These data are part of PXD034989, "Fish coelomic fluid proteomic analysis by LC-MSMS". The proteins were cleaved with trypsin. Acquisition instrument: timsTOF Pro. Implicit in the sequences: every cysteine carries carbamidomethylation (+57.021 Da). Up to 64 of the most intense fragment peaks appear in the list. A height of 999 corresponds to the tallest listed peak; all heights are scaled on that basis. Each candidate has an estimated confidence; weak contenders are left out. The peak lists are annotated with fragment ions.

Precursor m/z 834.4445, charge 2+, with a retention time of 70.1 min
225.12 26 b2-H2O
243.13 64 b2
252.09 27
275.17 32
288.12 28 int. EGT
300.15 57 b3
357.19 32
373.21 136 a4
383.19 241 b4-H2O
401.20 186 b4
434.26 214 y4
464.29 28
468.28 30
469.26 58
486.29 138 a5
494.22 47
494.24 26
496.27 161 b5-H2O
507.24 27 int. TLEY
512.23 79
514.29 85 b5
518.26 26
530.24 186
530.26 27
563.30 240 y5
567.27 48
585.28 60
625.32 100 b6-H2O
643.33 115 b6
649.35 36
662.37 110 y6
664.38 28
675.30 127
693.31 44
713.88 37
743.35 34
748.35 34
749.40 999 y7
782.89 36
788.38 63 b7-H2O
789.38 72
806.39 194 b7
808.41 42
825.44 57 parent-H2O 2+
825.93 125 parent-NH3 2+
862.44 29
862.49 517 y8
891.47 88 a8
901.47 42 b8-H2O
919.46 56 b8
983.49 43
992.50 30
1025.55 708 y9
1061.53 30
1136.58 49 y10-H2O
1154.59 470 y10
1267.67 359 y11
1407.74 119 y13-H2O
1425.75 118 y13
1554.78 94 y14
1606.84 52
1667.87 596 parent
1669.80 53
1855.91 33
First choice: LEGTLEYISVESSIK - 99%
Formula: C74H122N16O27; Explained intensity: 82%; Stretches of unproven order: S12-K15